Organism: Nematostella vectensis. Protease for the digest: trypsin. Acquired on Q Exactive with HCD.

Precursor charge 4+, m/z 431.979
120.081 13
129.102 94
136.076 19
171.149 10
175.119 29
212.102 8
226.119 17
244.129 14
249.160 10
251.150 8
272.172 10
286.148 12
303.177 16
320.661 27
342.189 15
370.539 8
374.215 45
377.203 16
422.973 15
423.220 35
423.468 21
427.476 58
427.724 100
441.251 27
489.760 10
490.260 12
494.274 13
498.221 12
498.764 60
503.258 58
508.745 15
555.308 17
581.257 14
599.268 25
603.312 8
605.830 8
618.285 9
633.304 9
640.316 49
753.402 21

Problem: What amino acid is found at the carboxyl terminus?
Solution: Arginine (R).

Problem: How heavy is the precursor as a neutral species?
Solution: It comes to 1723.887 Da, via (m/z − 1.00728) × 4.

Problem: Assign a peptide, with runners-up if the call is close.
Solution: QEKETLDKLHEAQR (prob. 99%)

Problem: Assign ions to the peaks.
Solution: 427.724 -> p-NH3++++ | 498.764 -> y8++ | 503.258 -> y4+ | 427.476 -> p-H2O++++ | 640.316 -> y5+ | 374.215 -> y3+ | 175.119 -> y1+ | 441.251 -> y7++ | 320.661 -> y5++ | 599.268 -> b5-NH3+ | 753.402 -> y6+ | 555.308 -> y9++ | 303.177 -> y2+ | 377.203 -> y6++ | 244.129 -> internal DK | 494.274 -> internal DKLH | 498.221 -> b4-NH3+ | 490.260 -> y8-H2O++ isotope | 286.148 -> y2-NH3+ | 489.760 -> y8-H2O++ | 370.539 -> y9+++ | 605.830 -> y10++ | 603.312 -> b10-NH3++ | 251.150 -> internal LH

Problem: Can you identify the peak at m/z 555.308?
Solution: m/z: 555.308 | Ion: y9++ | Description: the last 9 residues (LDKLHEAQR), charge 2+